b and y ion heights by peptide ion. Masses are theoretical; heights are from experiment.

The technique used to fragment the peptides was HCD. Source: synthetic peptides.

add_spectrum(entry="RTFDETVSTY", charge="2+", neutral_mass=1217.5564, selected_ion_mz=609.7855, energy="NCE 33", mz=[750.342, 849.410, 182.081, 283.129, 649.294, 936.442, 520.251, 1037.490, 370.161, 375.674, 405.224, 325.151, 468.725, 258.156], i=[100, 73, 70, 48, 47, 41, 38, 19, 7, 5, 4, 3, 3, 1], ion=["b6", "b7", "y1", "y2", "b5", "b8", "b4", "b9", "y3", "b6++", "b3", "b5++", "b8++", "b2"])

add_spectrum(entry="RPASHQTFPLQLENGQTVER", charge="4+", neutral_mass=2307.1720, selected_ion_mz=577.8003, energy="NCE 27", mz=[632.333, 632.336, 463.236, 568.304, 803.401, 689.358, 511.762, 504.278, 925.464, 932.443, 389.701, 688.875, 1045.527, 403.230, 341.510, 175.119, 753.397, 304.162, 549.289, 778.395, 1135.601, 677.348, 559.622, 810.418, 421.891, 379.205], i=[100, 100, 91, 73, 56, 41, 33, 33, 31, 21, 17, 16, 14, 12, 12, 11, 11, 10, 7, 6, 6, 6, 6, 4, 4, 2], ion=["b11++", "y5", "b8++", "b10++", "y7", "y6", "b9++", "y4", "b8", "y8", "b7++", "b12++", "y9", "y3", "b9+++", "y1", "b13++", "y2", "b5", "b7", "b10", "b6", "b15+++", "b14++", "b11+++", "b10+++"])

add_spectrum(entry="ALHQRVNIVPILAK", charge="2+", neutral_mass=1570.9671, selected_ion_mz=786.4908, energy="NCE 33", mz=[1031.611, 516.309, 466.775, 541.371, 410.233, 218.150, 564.835, 331.234, 932.542, 1241.748, 147.113, 621.378, 819.458, 1354.832, 677.919, 694.430, 1425.869, 713.438, 640.439, 606.347, 322.187, 705.415, 450.246, 185.128], i=[100, 63, 55, 44, 38, 32, 30, 28, 23, 23, 23, 18, 11, 11, 6, 5, 5, 4, 4, 3, 3, 3, 3, 2], ion=["b9", "b9++", "b8++", "y5", "b7++", "y2", "b10++", "y3", "b8", "b11", "y1", "b11++", "b7", "b12", "b12++", "y12++", "b13", "b13++", "y6", "b5", "b3", "b6", "b4", "b2"])